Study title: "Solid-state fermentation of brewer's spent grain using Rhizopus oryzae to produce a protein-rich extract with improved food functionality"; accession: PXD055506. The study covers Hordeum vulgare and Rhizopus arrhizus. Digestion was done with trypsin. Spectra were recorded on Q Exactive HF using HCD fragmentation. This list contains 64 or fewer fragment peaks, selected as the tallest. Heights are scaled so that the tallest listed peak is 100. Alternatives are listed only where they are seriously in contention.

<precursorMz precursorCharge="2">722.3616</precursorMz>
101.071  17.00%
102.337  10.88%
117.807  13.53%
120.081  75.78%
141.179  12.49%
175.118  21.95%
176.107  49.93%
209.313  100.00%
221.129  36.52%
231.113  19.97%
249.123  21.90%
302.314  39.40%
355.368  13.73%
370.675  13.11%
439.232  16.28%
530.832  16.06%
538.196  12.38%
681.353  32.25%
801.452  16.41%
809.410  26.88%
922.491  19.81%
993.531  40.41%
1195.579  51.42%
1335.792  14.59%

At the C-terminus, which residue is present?
Arginine [R].

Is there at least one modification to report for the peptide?
No modifications to list.

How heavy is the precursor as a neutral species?
Subtract 1.00728 from the m/z and multiply the result by 2: 1442.709 Da.

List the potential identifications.
FTSDALQELTYR
Confidence: 0.99
Could also be: none found

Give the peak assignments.
175.118 y1
439.232 y3
681.353 y5
809.410 y6
922.491 y7
993.531 y8
1195.579 y10
249.123 b2
231.113 b2-H2O
221.129 a2
101.071 imm. Q
120.081 imm. F

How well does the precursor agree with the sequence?
The calculated m/z comes out at 722.3594, for an error of +3.1 ppm.

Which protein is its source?
Piwi-domain-containing protein (G6F51_001133, A0A9P6YMN0, Rhizopus oryzae), residues 759 to 770; number of other genes with the same peptide: 3.

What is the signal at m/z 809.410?
The peak at m/z 809.410 is the ion y6, which here means the last 6 residues (QELTYR), charge 1+.

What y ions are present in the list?
y1, y3, y5, y6, y7, y8 and y10.